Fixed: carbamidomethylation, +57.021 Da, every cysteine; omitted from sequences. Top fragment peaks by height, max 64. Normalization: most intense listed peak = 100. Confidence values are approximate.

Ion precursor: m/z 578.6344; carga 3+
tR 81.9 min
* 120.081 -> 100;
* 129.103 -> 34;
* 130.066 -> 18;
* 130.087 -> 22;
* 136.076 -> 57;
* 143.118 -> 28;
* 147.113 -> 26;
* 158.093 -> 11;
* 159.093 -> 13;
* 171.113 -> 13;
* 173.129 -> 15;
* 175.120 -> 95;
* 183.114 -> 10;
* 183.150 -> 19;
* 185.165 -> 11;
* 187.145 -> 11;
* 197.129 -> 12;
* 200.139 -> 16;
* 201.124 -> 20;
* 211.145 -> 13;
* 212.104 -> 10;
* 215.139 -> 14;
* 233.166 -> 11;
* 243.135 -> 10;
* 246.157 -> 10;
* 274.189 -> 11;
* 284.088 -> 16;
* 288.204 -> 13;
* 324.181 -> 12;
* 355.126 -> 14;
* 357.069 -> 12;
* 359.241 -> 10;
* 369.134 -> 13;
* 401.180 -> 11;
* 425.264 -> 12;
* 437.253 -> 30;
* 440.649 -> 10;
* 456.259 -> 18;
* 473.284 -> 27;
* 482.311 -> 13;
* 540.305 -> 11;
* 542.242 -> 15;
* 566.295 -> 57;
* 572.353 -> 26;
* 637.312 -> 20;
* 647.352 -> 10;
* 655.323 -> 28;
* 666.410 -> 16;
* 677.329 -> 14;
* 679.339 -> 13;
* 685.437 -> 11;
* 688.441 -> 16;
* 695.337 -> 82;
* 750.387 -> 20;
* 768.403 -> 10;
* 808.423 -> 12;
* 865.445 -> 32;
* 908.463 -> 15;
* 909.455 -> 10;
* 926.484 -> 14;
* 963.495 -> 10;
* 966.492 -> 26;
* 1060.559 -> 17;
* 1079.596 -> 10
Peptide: MATHTLITGLEEYVR (secure)
Modified residues: none
Calculated monoisotopic mass: 1732.8818 Da
Bond coverage: 11 of 14
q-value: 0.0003
Protein match: Large proline-rich protein BAG6 (BAG6, P46379)
Organism: Homo sapiens
Precursor neutral mass: 1732.881 Da
Peaks accounted for: immonium Y = 136.076; int GL-CO = 143.118; y1-NH3 = 158.093; int GL = 171.113; y1 = 175.120; int TL-CO = 187.145; int TL-H2O = 197.129; int TL = 215.139; int LE = 243.135; y2 = 274.189; y3 = 437.253; b5 = 542.242; y4 = 566.295; b6-H2O = 637.312; y11++ = 647.352; b6 = 655.323; y5-H2O = 677.329; y5 = 695.337; b7 = 768.403; y6 = 808.423; y7 = 865.445; b9-H2O = 908.463; b9 = 926.484; y8 = 966.492

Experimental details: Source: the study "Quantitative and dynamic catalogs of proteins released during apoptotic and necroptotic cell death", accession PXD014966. Material from Homo sapiens was analysed. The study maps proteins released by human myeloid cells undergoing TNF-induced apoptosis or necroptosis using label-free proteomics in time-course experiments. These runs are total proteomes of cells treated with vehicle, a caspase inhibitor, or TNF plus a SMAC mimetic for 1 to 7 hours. Conditions of this sample: time: 7 h; method: label-free. Enzyme: trypsin. The fragmentation method was HCD.